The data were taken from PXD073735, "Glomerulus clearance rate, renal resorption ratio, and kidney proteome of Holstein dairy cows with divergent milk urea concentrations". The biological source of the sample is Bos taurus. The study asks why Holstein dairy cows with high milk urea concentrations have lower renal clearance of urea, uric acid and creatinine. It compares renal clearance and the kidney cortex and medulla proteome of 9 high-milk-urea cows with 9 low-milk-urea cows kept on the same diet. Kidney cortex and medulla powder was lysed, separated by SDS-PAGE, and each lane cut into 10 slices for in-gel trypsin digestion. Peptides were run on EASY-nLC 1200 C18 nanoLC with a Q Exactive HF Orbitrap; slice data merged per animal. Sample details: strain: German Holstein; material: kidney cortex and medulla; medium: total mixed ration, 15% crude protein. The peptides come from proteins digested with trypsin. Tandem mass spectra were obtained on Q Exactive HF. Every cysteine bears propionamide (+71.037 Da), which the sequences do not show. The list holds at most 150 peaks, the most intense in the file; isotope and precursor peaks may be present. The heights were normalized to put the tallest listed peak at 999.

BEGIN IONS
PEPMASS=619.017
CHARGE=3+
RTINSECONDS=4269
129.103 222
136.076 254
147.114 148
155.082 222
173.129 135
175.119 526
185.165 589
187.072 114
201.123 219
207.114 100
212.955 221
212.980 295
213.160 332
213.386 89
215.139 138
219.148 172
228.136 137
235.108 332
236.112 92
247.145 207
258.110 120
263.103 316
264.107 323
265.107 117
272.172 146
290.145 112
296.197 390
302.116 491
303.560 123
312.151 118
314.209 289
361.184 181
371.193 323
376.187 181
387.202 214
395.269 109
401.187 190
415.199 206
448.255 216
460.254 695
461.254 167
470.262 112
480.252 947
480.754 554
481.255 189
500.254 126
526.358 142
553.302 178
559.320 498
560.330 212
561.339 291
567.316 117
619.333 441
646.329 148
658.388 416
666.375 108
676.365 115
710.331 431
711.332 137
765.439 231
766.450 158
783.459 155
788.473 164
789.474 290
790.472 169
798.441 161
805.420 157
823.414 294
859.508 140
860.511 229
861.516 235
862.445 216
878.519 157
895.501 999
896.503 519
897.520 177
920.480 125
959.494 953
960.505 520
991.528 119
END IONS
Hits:
1) VLTVLEQIPGM(+15.99)VVVADR (99%)
Modifications: oxidation on M11 | Formula: C82H143N21O25S | Theoretical neutral mass: 1854.0285 Da | Measured neutral mass: 1854.029 Da
Ion assignments:
y9-CH4SO 895.501
y9 959.494
y9(2+) 480.252
y4 460.254
a2 185.165
y9(2+) M+1 480.754
y1 175.119
y9 M+1 960.505
y9-CH4SO M+1 896.503
y5 559.320
int PGM(+15.99) 302.116
y6 658.388
b3-H2O 296.197
b2 213.160
int LEQ 371.193
b3 314.209
y8 862.445
y9-CH4SO(2+) 448.255
int IPGM(+15.99) 415.199
int PGM(+15.99)V 401.187
y9(2+) M+2 481.255
y3 361.184
y4 M+1 461.254
y8-CH4SO 798.441
y7 805.420
b7 783.459
b5 526.358
int PGM(+15.99)VV 500.254
int VLEQ 470.262
y2 290.145
b4-H2O 395.269